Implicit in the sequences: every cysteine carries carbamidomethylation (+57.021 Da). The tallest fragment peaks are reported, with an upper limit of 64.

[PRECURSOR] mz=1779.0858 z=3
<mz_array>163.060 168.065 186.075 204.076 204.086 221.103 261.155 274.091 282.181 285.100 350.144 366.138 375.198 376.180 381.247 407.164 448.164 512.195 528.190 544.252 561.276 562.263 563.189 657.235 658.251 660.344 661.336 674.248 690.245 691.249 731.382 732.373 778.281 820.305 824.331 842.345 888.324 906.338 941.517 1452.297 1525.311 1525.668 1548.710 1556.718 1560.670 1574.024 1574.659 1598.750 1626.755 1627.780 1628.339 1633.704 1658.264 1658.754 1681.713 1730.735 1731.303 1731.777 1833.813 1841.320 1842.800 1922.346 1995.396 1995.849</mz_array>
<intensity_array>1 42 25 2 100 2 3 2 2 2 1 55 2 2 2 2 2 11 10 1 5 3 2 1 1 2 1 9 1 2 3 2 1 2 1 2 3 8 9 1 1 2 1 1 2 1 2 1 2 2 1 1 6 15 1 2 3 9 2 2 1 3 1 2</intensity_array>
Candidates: no peptide assigned
Precursor neutral mass: 5334.236 Da

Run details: The sample was digested using trypsin. Ions fragmented via HCD.